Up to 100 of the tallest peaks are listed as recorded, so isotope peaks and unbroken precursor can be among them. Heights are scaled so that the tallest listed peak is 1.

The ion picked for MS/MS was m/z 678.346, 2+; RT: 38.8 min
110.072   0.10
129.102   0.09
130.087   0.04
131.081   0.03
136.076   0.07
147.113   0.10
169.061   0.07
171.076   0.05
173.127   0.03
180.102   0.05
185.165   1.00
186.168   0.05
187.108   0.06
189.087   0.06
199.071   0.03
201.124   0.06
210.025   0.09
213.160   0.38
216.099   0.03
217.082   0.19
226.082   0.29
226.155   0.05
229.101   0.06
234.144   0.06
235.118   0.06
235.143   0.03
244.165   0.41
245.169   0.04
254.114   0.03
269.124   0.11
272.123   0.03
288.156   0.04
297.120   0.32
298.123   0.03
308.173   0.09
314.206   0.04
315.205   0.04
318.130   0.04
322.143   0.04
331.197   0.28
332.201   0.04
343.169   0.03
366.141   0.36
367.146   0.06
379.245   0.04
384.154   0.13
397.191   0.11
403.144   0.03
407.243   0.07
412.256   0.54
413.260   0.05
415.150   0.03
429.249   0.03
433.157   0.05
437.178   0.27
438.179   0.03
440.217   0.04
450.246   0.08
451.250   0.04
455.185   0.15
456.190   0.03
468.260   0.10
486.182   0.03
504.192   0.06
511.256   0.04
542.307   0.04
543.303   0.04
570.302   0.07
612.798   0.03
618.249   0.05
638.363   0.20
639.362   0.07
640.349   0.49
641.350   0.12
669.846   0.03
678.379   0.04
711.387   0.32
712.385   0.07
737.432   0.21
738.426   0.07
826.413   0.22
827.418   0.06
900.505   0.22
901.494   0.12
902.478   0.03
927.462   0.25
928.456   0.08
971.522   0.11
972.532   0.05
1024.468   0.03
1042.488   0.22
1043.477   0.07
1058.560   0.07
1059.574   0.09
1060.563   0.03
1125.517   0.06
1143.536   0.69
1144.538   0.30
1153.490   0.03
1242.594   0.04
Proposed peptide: LVTDTDAPMPAPK - 99%
Modified residues: none
Molecular formula: C59H98N14O20S
Theoretical neutral mass: 1354.6803 Da
Bonds covered: 11 of 12
Measured neutral mass: 1354.677 Da
Order taken from the database: P8-M9
Peak labels:
mz,ion
129.102,y1-H2O
130.087,y1-NH3
147.113,y1
173.127,int(VT-CO)
185.165,a2
186.168,a2 isotope
189.087,int(TD-CO)
199.071,int(TD-H2O)
201.124,int(VT)
213.160,b2
217.082,int(TD)
226.155,y2-H2O
229.101,int(PM)
244.165,y2
245.169,y2 isotope
314.206,b3
315.205,y3
318.130,int(TDT)
397.191,int(APMP)
403.144,int(DTDA)
412.256,y4
413.260,y4 isotope
433.157,int(TDTD)
612.798,y12-H2O²⁺
640.349,y6
641.350,y6 isotope
711.387,y7
712.385,y7 isotope
826.413,y8
827.418,y8 isotope
927.462,y9
1042.488,y10
1125.517,y11-H2O
1143.536,y11
1144.538,y11 isotope
1242.594,y12

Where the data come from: Proteins were cut into peptides with trypsin. The fragmentation method was HCD, and the measurements were made on Q Exactive.